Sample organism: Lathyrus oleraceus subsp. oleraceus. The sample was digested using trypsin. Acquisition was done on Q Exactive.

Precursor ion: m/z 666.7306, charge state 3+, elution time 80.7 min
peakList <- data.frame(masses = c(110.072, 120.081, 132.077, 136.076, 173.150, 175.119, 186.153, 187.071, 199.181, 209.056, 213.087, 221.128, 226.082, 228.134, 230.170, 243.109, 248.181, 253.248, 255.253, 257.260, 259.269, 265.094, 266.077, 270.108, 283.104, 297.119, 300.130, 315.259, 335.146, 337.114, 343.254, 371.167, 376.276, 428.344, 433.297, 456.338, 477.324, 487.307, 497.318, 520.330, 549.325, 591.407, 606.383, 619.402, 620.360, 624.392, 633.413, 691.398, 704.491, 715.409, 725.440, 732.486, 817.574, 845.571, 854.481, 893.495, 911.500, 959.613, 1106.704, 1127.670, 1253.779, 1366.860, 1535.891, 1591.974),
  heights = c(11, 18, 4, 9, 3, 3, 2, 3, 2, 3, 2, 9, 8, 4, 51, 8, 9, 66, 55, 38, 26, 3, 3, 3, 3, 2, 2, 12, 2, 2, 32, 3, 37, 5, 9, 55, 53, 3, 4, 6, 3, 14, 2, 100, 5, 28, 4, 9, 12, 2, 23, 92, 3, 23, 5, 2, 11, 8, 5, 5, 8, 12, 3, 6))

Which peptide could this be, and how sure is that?
(tmt)-LLYLLNQGETFTK(tmt)
Confidence: confident, 99%
Other candidates: none found

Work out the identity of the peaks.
[(120.081, "imm(F)"), (136.076, "imm(Y)"), (187.071, "int. GE"), (228.134, "int. LN"), (230.170, "tag ion"), (243.109, "int. NQ"), (300.130, "int. NQG"), (315.259, "a_1"), (343.254, "b_1"), (376.276, "y_1"), (428.344, "a_2"), (456.338, "b_2"), (477.324, "y_2"), (591.407, "a_3"), (606.383, "y_3-H2O"), (619.402, "b_3"), (624.392, "y_3"), (704.491, "a_4"), (725.440, "y_4"), (732.486, "b_4"), (817.574, "a_5"), (845.571, "b_5"), (854.481, "y_5"), (893.495, "y_6-H2O"), (911.500, "y_6"), (959.613, "b_6"), (1127.670, "b_8-NH3")]

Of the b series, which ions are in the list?
b1, b2, b3, b4, b5 and b6.

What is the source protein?
Coatomer subunit gamma (KIW84_050184, A0A9D4WKY3, Pisum sativum), residues 53 to 65; the same sequence is also encoded elsewhere (other genes: 1).

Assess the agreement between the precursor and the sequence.
Error +4.8 ppm vs. calculated m/z 666.7274.